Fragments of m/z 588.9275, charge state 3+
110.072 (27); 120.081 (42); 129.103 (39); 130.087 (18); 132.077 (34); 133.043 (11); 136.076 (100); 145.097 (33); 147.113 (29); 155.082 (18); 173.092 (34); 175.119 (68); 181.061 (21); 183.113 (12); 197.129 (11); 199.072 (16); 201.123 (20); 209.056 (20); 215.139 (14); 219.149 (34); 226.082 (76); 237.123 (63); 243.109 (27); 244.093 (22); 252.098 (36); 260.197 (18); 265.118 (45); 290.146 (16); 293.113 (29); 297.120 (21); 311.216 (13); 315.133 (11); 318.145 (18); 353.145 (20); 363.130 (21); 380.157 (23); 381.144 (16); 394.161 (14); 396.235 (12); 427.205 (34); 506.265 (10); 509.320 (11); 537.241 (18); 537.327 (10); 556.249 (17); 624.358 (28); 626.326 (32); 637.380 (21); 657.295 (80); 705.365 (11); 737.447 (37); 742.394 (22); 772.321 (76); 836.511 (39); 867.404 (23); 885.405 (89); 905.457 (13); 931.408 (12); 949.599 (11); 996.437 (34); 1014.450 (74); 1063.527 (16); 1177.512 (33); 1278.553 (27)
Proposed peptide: ENATATYELDTEHDR, near certain
Molecular formula: C72H109N21O31; Precursor error: +0.5 ppm; Explained intensity: 57%; Bonds covered: 12 of 14; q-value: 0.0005; Observed mass: 1763.761 Da
Annotation: immonium H = 110.072 | immonium Y = 136.076 | int(AT-CO) = 145.097 | int(AT-H2O) = 155.082 | int(AT) = 173.092 | y1 = 175.119 | b2-H2O = 226.082 | int(TY-CO) = 237.123 | b2 = 244.093 | int(TY) = 265.118 | y2 = 290.146 | int(YE) = 293.113 | b3-H2O = 297.120 | b3 = 315.133 | int(TYE) = 394.161 | y3 = 427.205 | y4 = 556.249 | y5 = 657.295 | y6 = 772.321 | y7-H2O = 867.404 | y7 = 885.405 | y8-H2O = 996.437 | y8 = 1014.450 | y9 = 1177.512 | y10 = 1278.553

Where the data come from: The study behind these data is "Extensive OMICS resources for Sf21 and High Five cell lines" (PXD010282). The study's record names Spodoptera frugiperda and Trichoplusia ni. Proteins were cut into peptides with trypsin. Fragment m/z values are singly charged equivalents where a charge could be assigned, and as recorded otherwise.